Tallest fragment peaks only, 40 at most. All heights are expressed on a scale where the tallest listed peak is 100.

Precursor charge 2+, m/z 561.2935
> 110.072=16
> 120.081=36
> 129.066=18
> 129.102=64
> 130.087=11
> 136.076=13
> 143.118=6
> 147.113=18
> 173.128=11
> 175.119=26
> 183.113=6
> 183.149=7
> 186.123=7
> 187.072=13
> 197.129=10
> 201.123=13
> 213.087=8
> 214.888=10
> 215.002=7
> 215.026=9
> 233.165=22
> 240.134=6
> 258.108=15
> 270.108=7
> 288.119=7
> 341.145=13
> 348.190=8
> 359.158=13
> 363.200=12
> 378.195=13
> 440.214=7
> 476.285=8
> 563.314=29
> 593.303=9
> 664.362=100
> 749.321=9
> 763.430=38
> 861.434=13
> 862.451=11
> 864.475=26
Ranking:
1. AGETVTSLSTR (prob. 0.99)
PTMs: none | Theoretical neutral mass: 1120.5724 Da | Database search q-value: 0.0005 | Precursor neutral mass: 1120.572 Da
Peak annotations:
- 175.119: y1
- 363.200: y3
- 476.285: y4
- 563.314: y5
- 664.362: y6
- 763.430: y7
- 864.475: y8
- 129.066: b2
- 258.108: b3
- 359.158: b4
- 341.145: b4-H2O
- 440.214: b5-H2O
- 173.128: int. TV-CO
- 183.113: int. TV-H2O
- 187.072: int. GE
- 201.123: int. TV
- 270.108: int. GET-H2O
- 288.119: int. GET

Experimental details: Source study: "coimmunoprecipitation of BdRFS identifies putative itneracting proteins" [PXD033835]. The sample comes from Brachypodium distachyon. Experimental condition: material: leaf; health: healthy; extract: co-immunoprecipitation eluate, in-gel trypsin digest. Peptides were generated by digestion with trypsin. The measurements were made on Q Exactive HF. Charge deconvolution was applied to those fragments whose charge was readable.